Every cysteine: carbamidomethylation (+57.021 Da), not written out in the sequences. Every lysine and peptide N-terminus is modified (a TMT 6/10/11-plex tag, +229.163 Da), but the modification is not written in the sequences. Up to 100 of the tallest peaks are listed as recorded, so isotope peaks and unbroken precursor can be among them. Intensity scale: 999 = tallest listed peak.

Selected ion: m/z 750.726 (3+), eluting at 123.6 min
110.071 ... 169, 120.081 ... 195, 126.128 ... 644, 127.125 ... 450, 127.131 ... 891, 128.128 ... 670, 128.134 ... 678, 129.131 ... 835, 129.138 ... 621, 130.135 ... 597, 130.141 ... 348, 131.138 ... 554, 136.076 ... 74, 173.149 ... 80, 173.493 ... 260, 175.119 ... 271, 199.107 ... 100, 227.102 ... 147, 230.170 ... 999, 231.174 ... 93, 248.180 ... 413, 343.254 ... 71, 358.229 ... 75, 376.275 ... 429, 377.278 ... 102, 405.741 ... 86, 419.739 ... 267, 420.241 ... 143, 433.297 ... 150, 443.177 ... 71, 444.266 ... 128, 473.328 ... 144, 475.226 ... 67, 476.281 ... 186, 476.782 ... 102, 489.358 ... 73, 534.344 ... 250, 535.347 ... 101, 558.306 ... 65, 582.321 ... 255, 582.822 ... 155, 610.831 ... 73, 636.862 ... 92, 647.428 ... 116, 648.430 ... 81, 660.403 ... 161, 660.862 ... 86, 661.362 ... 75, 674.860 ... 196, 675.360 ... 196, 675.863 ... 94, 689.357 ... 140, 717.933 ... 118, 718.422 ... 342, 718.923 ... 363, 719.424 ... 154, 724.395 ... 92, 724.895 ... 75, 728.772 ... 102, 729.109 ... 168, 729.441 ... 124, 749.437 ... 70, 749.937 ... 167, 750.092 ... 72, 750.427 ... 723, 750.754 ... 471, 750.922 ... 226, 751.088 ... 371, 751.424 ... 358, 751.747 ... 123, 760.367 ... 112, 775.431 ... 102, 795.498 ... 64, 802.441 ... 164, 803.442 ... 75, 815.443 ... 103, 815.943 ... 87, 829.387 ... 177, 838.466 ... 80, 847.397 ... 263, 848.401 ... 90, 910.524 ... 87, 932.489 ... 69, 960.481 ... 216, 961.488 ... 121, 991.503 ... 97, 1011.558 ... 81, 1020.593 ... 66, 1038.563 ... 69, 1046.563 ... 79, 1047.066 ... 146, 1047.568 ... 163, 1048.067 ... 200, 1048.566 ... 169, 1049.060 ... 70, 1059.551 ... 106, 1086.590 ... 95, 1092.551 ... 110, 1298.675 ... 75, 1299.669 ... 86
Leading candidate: QAESDSLVVTSEDGITTIR (confidence 0.99)
Monoisotopic mass: 2249.1590 Da
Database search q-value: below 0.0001
Neutral mass: 2249.156 Da
Peak annotations: 126.128 (reporter ion), 127.125 (reporter ion), 127.131 (reporter ion), 128.128 (reporter ion), 128.134 (reporter ion), 129.131 (reporter ion), 129.138 (reporter ion), 130.135 (reporter ion), 130.141 (reporter ion), 131.138 (reporter ion), 175.119 (y1), 230.170 (intact tag), 231.174 (intact tag isotope), 358.229 (b1), 558.306 (b3), 660.403 (y6), 760.367 (b5), 775.431 (y7), 829.387 (b6-H2O), 847.397 (b6), 848.401 (b6 isotope), 932.489 (a7), 960.481 (b7), 961.488 (b7 isotope), 991.503 (y9), 1059.551 (b8), 1092.551 (y10)

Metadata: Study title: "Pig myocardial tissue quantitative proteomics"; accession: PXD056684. Derived from Sus scrofa domesticus. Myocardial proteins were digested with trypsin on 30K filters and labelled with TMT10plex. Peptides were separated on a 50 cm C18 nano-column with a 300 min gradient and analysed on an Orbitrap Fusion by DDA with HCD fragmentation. Recorded for this sample: strain: Large White; material: myocardial tissue. The proteins underwent trypsin digestion. For these measurements the instrument was Orbitrap Fusion and fragmentation was done by HCD.